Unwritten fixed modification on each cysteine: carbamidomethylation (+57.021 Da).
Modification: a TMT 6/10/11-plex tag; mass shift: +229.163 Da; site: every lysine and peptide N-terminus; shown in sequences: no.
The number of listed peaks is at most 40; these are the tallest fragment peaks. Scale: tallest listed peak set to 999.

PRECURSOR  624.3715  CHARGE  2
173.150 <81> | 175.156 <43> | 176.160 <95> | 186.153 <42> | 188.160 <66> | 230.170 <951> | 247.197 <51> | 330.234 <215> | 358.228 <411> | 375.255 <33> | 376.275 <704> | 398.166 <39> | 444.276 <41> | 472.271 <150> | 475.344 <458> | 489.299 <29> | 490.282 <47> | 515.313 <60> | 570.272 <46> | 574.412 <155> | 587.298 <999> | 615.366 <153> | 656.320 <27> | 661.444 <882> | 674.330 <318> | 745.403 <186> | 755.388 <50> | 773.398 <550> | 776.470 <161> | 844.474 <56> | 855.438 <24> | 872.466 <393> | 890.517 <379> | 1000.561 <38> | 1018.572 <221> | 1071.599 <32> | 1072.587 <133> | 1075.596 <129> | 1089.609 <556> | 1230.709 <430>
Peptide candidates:
#1 QNDSVVK	0.99
Chemical formula: C48[13C]8H96N12[15N]2O17; Intensity explained: 77%; Backbone bonds with an ion: 6 of 6; Neutral mass: 1246.728 Da
Labelled peaks:
173.150 <81> = none | 175.156 <43> = none | 176.160 <95> = none | 186.153 <42> = none | 188.160 <66> = none | 230.170 <951> = whole tag | 247.197 <51> = none | 330.234 <215> = a1 | 358.228 <411> = b1 | 375.255 <33> = none | 376.275 <704> = y1 | 398.166 <39> = none | 444.276 <41> = a2 | 472.271 <150> = b2 | 475.344 <458> = y2 | 489.299 <29> = none | 490.282 <47> = none | 515.313 <60> = none | 570.272 <46> = b3-NH3 | 574.412 <155> = y3 | 587.298 <999> = b3 | 615.366 <153> = precursor-H2O²⁺ | 656.320 <27> = b4-H2O | 661.444 <882> = y4 | 674.330 <318> = b4 | 745.403 <186> = a5 | 755.388 <50> = b5-H2O | 773.398 <550> = b5 | 776.470 <161> = y5 | 844.474 <56> = a6 | 855.438 <24> = b6-NH3 | 872.466 <393> = b6 | 890.517 <379> = y6 | 1000.561 <38> = none | 1018.572 <221> = none | 1071.599 <32> = none | 1072.587 <133> = none | 1075.596 <129> = none | 1089.609 <556> = none | 1230.709 <430> = none

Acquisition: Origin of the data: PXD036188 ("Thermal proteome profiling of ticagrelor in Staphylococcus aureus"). Species: Staphylococcus aureus. Experimental condition: tmt mix: ticagrelor doses and temperatures (2D thermal proteome profiling). Protease for the digest: trypsin. These spectra were measured on Q Exactive.